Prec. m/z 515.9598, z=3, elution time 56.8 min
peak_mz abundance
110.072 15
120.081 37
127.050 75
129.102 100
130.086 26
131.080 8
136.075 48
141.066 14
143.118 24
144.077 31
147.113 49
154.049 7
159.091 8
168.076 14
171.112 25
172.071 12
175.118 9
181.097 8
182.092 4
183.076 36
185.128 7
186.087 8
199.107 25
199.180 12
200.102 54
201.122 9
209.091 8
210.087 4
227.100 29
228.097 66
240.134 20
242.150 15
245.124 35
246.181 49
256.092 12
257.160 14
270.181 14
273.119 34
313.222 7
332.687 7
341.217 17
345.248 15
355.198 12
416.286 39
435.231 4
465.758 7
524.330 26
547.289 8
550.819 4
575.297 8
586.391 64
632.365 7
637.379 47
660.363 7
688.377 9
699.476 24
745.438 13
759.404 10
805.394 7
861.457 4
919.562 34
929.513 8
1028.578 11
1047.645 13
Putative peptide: [Carbamidomethyl]-NTPEKGYLAVAVVK [fairly confident]
PTMs: carbamidomethylation on the N-terminus | Calculated monoisotopic mass: 1544.8562 Da | Share of listed intensity explained: 60% | Cleavages seen: 10 of 13 | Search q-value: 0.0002 | Source protein: Serotransferrin (TF, Q29443) | Position in protein: 443-456 | Species: Bos taurus
Fragment ions: y1-H2O (129.102) | y1-NH3 (130.086) | Imm-Y (136.075) | AV-CO internal (143.118) | a1 (144.077) | y1 (147.113) | AV internal (171.112) | b1 (172.071) | TP-H2O internal (181.097) | LA internal (185.128) | TP internal (199.107) | PE-H2O internal (209.091) | PE internal (227.100) | AVA internal (242.150) | a2 (245.124) | y2 (246.181) | b2-NH3 (256.092) | VAV internal (270.181) | b2 (273.119) | AVAV internal (341.217) | y3 (345.248) | PEK internal (355.198) | y4 (416.286) | y10 2+ (524.330) | y6 (586.391) | y12 2+ (637.379) | y7 (699.476) | y9 (919.562)

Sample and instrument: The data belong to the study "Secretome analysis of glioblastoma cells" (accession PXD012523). Sampled organism(s): Homo sapiens. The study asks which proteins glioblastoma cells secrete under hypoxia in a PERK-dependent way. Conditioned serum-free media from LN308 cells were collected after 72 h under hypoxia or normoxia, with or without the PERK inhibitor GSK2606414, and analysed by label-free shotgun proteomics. Recorded for this sample: strain: LN308 glioblastoma cell line; material: conditioned medium (secretome); medium: serum-free DMEM; extract: ethanol-precipitated proteins, tryptic digest. The proteins had been digested by trypsin. Acquisition details: instrument Q Exactive, fragmentation HCD.